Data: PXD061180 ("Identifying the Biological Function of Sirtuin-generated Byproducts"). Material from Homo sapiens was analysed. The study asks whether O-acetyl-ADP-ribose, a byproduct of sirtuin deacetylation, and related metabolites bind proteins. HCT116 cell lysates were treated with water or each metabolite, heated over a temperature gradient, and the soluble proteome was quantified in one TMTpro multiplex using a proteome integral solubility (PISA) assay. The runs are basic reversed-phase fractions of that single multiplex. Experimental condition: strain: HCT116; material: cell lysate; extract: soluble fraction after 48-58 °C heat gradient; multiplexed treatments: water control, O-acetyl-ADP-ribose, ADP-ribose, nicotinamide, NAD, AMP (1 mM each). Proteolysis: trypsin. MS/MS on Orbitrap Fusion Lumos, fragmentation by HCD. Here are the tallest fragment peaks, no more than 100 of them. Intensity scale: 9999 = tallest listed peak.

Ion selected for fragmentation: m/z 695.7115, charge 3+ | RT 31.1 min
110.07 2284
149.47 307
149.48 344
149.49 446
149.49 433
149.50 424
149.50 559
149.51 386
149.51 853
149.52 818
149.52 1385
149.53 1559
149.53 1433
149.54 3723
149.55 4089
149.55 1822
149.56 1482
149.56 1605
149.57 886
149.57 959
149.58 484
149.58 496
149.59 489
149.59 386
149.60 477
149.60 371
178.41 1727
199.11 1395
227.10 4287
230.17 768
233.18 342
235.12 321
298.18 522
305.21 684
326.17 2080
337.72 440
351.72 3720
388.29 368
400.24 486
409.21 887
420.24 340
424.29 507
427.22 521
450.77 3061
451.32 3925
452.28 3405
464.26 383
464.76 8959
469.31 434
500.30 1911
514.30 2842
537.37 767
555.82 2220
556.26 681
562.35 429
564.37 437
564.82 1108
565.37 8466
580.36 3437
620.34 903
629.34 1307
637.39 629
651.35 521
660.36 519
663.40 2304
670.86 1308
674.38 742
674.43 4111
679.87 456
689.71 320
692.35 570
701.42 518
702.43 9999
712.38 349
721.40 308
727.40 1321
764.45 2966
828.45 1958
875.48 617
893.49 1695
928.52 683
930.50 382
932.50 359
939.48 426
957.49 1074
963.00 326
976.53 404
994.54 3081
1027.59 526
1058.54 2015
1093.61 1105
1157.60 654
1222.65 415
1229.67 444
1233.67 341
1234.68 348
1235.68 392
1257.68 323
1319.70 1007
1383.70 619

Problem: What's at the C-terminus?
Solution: Lysine (K)

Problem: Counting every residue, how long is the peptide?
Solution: 12 amino acid residues.

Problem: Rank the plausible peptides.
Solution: (tmtpro)-FLHPEVTETM(ox)EK(tmtpro)
How sure: 99%

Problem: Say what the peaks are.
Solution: {"imm H": 110.07, "internal PE-CO": 199.11, "internal PE": 227.10, "internal HP": 235.12, "cleaved tag": 305.21, "internal PEV": 326.17, "b3++": 351.72, "b4++": 400.24, "a1": 424.29, "internal PEVT": 427.22, "y1": 451.32, "b1": 452.28, "b5++": 464.76, "b6++": 514.30, "a2": 537.37, "b7-H2O++": 555.82, "internal PEVTE": 556.26, "y2-H2O": 562.35, "b7++": 564.82, "b2": 565.37, "y2": 580.36, "b8-H2O++": 620.34, "b8++": 629.34, "y9-CH4SO++": 660.36, "y3-CH4SO": 663.40, "b9-H2O++": 670.86, "parent-CH4SO+++": 674.38, "a3": 674.43, "b9++": 679.87, "parent-H2O+++": 689.71, "y9++": 692.35, "b3": 702.43, "y3": 727.40, "y4-CH4SO": 764.45, "y4": 828.45, "y5-CH4SO": 893.49, "b5": 928.52, "y5-H2O": 939.48, "y5": 957.49, "y6-CH4SO": 994.54, "b6": 1027.59, "y6": 1058.54, "y7-CH4SO": 1093.61, "y7": 1157.60, "y8-CH4SO": 1222.65, "b8": 1257.68, "y9-CH4SO": 1319.70, "y9": 1383.70}

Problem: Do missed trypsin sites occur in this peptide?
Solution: Zero missed sites.

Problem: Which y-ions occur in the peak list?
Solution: y1, y2, y3, y4, y5, y6, y7 and y9.

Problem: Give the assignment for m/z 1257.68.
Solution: The identity of the m/z 1257.68 peak is b8: the first 8 residues (FLHPEVTE), charge 1+.

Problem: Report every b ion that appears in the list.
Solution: b1, b2, b3, b4, b5, b6, b7, b8 and b9.